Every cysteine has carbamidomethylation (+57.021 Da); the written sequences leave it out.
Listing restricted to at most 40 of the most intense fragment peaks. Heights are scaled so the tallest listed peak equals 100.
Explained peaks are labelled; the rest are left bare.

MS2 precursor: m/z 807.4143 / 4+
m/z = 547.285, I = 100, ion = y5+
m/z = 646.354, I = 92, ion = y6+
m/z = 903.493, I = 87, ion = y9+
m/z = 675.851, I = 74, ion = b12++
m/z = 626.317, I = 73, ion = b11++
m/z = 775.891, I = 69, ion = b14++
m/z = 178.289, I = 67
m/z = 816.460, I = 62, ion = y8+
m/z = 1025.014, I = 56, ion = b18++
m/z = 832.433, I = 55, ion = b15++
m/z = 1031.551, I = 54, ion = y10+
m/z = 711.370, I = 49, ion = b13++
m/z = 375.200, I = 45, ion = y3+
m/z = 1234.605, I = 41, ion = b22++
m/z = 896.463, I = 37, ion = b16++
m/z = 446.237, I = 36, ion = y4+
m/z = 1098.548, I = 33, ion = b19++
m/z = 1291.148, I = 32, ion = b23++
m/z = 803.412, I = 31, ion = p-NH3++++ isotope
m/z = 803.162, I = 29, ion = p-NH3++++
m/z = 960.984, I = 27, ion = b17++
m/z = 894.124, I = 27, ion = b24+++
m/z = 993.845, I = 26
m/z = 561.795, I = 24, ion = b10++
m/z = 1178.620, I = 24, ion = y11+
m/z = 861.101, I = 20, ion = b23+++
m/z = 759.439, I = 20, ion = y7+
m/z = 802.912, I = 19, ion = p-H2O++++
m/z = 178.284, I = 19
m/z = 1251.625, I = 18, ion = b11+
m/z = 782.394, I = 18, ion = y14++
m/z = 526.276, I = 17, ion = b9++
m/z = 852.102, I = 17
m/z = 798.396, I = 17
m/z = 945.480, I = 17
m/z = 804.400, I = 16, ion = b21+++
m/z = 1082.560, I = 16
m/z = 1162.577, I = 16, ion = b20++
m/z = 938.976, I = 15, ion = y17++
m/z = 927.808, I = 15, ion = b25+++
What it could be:
#1 KHEIISE(me)AEAEVAEIQEQFQSGLVTAGE(me)R (prob. 25%)
#2 KHE(me)IISEAEAEVAEIQEQFQSGLVTAGE(me)R (prob. 25%)
#3 KHEIISEAE(me)AEVAEIQEQFQSGLVTAGE(me)R (prob. 25%)
Measured neutral mass: 3225.628 Da

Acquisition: Taxonomy: Escherichia coli. Experimental condition: fraction: peptide SEC fraction 6. Peptides were produced with trypsin as the protease. How were the spectra acquired? On Orbitrap Fusion Lumos, using HCD.